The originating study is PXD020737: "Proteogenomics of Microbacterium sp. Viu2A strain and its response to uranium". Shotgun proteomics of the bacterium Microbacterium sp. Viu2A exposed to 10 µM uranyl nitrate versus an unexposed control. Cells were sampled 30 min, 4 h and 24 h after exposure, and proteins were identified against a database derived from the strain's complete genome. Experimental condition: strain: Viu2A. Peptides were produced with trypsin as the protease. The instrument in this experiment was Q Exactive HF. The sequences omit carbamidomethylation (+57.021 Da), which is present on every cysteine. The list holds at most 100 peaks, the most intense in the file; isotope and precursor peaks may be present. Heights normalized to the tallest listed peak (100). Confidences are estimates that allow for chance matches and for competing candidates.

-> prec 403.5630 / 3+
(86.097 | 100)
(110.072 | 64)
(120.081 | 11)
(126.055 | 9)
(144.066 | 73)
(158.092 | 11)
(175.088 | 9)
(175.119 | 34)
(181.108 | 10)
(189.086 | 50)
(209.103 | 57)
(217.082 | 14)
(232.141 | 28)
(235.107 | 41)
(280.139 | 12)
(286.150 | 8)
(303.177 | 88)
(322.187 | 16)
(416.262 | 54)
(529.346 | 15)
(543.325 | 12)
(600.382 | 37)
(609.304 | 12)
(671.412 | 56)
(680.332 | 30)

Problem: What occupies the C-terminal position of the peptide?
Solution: R (arginine).

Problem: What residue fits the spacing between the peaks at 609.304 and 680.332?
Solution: The spacing of 71.028 matches alanine (A), whose residue mass is 71.037.

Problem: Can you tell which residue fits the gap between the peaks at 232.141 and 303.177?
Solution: The spacing comes out at 71.036. That corresponds to alanine (A), residue mass 71.037.

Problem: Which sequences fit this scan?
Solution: DTLAHAALIAGR
Certainty: 0.99

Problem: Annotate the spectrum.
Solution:
ion	m/z
imm L/I	86.10
y3	303.18
imm H	110.07
AH internal	209.10
y4	416.26
a2	189.09
y6	600.38
y1	175.12
b7	680.33
y2	232.14
LAH internal	322.19
y5	529.35
b2	217.08
AHA internal	280.14
b6	609.30
y1-NH3	158.09
AH-CO internal	181.11
y3-NH3	286.15

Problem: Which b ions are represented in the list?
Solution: b2, b6 and b7.

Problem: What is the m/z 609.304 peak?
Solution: m/z 609.304 is identified as b6, representing the first 6 residues (DTLAHA), charge 1+.

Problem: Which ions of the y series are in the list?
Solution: y1, y2, y3, y4, y5 and y6.